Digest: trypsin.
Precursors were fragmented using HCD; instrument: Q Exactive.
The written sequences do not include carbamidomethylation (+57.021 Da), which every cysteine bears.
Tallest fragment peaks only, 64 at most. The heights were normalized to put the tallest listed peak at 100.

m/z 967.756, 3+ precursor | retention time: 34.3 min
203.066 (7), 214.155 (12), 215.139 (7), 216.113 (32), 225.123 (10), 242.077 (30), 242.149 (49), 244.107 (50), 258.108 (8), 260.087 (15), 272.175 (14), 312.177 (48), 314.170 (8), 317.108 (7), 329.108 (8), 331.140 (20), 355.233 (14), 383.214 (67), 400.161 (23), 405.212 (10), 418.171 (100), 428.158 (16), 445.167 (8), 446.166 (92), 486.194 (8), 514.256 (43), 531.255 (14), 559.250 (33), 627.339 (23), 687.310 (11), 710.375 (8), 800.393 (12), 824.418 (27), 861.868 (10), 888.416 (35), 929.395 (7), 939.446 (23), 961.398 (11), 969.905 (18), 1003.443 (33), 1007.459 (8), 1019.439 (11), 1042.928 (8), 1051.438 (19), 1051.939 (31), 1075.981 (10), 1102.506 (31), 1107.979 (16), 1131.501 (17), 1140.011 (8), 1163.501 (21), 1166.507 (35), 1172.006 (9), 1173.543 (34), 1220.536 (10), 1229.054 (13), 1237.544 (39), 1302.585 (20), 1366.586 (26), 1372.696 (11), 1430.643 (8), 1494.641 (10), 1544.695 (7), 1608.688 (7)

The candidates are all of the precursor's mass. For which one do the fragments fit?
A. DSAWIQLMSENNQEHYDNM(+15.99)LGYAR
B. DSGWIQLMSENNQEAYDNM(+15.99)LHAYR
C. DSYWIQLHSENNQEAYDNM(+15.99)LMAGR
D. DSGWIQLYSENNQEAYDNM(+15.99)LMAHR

It is D, DSGWIQLYSENNQEAYDNM(+15.99)LMAHR.

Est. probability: 99%
Ion assignments: 203.066 b2, 214.155 int. IQ-CO, 216.113 int. GW-CO, 242.077 b3-H2O, 242.149 int. IQ, 244.107 int. GW, 258.108 int. QE, 260.087 b3, 312.177 y2, 314.170 y5²⁺, 331.140 int. SGW, 355.233 int. IQL, 383.214 y3, 405.212 int. QLY, 418.171 a4, 428.158 b4-H2O, 445.167 int. SENN, 446.166 b4, 486.194 int. ENNQ, 514.256 y4, 531.255 a5, 559.250 b5, 627.339 y5, 687.310 b6, 710.375 y6-CH4SO, 800.393 b7, 824.418 y7-CH4SO, 861.868 y14²⁺, 888.416 y7, 939.446 y8-CH4SO, 961.398 y16-NH3²⁺, 969.905 y16²⁺, 1003.443 y8, 1019.439 y17-CH4SO²⁺, 1042.928 y17-NH3²⁺, 1051.438 y17²⁺, 1051.939 y17²⁺ isotope, 1075.981 y18-CH4SO²⁺, 1102.506 y9-CH4SO, 1107.979 y18²⁺, 1140.011 y19-CH4SO²⁺, 1163.501 y19-NH3²⁺, 1166.507 y9, 1172.006 y19²⁺, 1173.543 y10-CH4SO, 1237.544 y10, 1302.585 y11-CH4SO, 1366.586 y11, 1430.643 y12-CH4SO, 1494.641 y12, 1544.695 y13-CH4SO, 1608.688 y13